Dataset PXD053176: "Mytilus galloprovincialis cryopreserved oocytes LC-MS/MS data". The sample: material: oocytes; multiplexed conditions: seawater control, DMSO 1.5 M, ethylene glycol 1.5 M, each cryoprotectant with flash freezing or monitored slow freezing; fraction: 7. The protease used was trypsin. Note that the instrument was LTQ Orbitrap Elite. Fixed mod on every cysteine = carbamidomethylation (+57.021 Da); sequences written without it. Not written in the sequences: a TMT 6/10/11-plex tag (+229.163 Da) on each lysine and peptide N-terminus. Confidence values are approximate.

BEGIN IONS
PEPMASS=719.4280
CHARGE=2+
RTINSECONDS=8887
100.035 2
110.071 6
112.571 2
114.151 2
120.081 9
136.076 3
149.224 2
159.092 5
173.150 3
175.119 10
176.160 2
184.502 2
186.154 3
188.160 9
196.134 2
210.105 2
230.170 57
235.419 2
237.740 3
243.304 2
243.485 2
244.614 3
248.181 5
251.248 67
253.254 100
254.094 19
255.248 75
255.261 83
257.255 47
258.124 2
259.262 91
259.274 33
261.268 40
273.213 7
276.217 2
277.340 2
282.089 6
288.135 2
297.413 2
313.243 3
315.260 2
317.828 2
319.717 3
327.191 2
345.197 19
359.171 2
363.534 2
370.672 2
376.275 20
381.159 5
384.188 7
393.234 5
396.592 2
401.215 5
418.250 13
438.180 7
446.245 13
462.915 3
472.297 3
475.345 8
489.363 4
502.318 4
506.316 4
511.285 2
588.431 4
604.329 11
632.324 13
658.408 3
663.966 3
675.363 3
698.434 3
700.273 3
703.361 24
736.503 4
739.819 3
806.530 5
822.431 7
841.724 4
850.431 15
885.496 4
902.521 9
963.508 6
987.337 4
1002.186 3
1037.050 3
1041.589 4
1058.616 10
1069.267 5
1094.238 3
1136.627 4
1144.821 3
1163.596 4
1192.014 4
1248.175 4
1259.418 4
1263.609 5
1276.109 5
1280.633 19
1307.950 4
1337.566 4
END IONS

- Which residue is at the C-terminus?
  It is lysine (K).

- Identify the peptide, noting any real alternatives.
  * DTWAFIVK [confident]

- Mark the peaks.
  120.081 [F immonium], 159.092 [W immonium], 230.170 [tag ion], 345.197 [b1], 376.275 [y1], 418.250 [a2], 446.245 [b2], 475.345 [y2], 588.431 [y3], 604.329 [a3], 632.324 [b3], 675.363 [a4], 703.361 [b4], 806.530 [y5], 822.431 [a5], 850.431 [b5], 963.508 [b6]

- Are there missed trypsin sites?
  Missed cleavages: none.

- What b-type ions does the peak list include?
  b1, b2, b3, b4, b5 and b6.

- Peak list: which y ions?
  y1, y2, y3 and y5.